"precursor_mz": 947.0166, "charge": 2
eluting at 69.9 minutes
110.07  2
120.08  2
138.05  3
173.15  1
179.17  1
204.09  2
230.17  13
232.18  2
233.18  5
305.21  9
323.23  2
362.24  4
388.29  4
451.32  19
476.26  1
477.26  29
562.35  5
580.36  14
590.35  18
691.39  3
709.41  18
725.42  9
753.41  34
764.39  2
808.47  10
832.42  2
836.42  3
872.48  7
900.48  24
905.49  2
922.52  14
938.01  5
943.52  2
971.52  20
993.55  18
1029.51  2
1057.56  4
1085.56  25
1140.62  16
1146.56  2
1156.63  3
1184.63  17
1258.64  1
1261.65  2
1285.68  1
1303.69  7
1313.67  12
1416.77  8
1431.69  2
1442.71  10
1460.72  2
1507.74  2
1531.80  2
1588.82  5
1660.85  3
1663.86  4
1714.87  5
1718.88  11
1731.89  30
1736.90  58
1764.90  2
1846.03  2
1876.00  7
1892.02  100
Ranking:
* (tmtpro)-GDLYFANVEEK(tmtpro) - near certain
Monoisotopic mass: 1892.0177 Da
Mass error: +0.5 ppm
Share of listed intensity explained: 57%
Bonds covered: 10 of 10
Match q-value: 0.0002
Order not shown by the fragments: none
Fragment assignments: b4 = 753.41; b2 = 477.26; b7 = 1085.56; b5 = 900.48; b6 = 971.52; y1 = 451.32; y3 = 709.41; y6 = 993.55; b3 = 590.35; b8 = 1184.63; y7 = 1140.62; y5 = 922.52; y2 = 580.36; b9 = 1313.67; y4 = 808.47; b10 = 1442.71; intact tag = 305.21; a4 = 725.42; y9 = 1416.77; a5 = 872.48; y8 = 1303.69; precursor-H2O 2+ = 938.01; a3 = 562.35; b1 = 362.24; a7 = 1057.56; a8 = 1156.63; y3-H2O = 691.39; y5-NH3 = 905.49; a6 = 943.52; imm(F) = 120.08; y10 = 1531.80; y8-H2O = 1285.68

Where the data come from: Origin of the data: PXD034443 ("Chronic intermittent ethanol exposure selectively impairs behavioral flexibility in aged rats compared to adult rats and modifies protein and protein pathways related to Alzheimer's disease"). Species sampled: Rattus norvegicus. Experimental condition: material: hippocampus; time: young adult (8 weeks old at start); tmt mix: ethanol gavage and water gavage rats; fraction: 23. Digest: trypsin. The mass spectrometer used for acquisition was Q Exactive HF.